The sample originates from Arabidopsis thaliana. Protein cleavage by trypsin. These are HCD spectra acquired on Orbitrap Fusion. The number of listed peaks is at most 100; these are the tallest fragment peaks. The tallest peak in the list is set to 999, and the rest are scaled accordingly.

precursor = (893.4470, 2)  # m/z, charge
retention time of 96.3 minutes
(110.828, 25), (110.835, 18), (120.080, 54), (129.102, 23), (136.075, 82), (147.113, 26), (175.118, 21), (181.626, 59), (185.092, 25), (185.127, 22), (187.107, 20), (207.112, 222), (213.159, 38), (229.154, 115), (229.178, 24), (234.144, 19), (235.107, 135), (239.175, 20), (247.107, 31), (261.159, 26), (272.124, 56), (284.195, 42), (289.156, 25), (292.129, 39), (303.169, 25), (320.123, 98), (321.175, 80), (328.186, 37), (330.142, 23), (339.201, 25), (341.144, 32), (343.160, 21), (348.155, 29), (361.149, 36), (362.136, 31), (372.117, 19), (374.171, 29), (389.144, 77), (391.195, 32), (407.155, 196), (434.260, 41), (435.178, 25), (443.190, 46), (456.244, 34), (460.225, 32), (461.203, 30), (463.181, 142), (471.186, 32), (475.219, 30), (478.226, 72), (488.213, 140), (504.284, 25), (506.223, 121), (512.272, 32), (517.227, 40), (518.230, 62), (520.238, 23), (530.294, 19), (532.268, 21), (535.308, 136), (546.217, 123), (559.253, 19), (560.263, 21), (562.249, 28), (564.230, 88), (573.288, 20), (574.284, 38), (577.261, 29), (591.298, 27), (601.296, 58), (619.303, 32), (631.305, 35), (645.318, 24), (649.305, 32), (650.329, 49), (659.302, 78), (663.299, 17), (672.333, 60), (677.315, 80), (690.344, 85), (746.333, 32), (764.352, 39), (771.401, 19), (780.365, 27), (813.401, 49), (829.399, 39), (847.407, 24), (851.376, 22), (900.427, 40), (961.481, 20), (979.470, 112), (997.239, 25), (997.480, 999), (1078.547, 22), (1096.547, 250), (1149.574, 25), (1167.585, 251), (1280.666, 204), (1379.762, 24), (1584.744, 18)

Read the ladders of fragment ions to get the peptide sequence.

The neutral mass of the precursor (m/z 893.4470, 2+) is 1784.879 Da.

For the y series, read from the C-terminus and start from water plus a proton (19.018):
y1 147.113: +128.095 = K
y2 234.144: +87.031 = S
y3 321.175: +87.031 = S
y4 434.260: +113.085 = L/I
y5 535.308: +101.048 = T
y6 650.329: +115.021 = D
y7 813.401: +163.072 = Y
y8 900.427: +87.026 = S
y9 997.480: +97.053 = P
y10 1096.547: +99.067 = V
y11 1167.585: +71.038 = A
y12 1280.666: +113.081 = L/I
Gap from the last y ion to MH+: 505.22 = a gap (residues unknown)

b ladder as read from the N-terminus, with a proton (1.007) as the base:
b2 235.107: +234.100 = a gap that may be A + Y, or F + S, or H + P (this step gives no order)
b3 292.129: +57.022 = G
b4 407.155: +115.026 = D
b5 506.223: +99.068 = V
b6 619.303: +113.080 = L/I
b7 690.344: +71.041 = A

The steps fix <gap 234.100>GDVLAVPSYDTLSSK, where a mass stands for residues that they leave open. L is written for L/I.

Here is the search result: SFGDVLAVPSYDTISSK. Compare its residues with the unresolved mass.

- SF: calculated 234.100, observed 234.100
Total: 1784.883 Da calculated, 1784.879 Da from the precursor.

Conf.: 99%
Assignments:
147.113 → y1+
234.144 → y2+
321.175 → y3+
434.260 → y4+
535.308 → y5+
650.329 → y6+
813.401 → y7+
900.427 → y8+
997.480 → y9+
1096.547 → y10+
1167.585 → y11+
1280.666 → y12+
235.107 → b2+
292.129 → b3+
407.155 → b4+
506.223 → b5+
619.303 → b6+
690.344 → b7+
129.102 → y1-H2O+
303.169 → y3-H2O+
979.470 → y9-H2O+
1078.547 → y10-H2O+
1149.574 → y11-H2O+
389.144 → b4-H2O+
488.213 → b5-H2O+
601.296 → b6-H2O+
672.333 → b7-H2O+
771.401 → b8-H2O+
207.112 → a2+
478.226 → a5+
185.092 → int(PS)
185.127 → int(LA)
213.159 → int(VL)
272.124 → int(GDV)
284.195 → int(VLA)
320.123 → int(FGD)
328.186 → int(DVL)
330.142 → int(PSY-H2O)
348.155 → int(PSY)
463.181 → int(PSYD)
564.230 → int(PSYDT)
677.315 → int(PSYDTI)
120.080 → imm(F)
136.075 → imm(Y)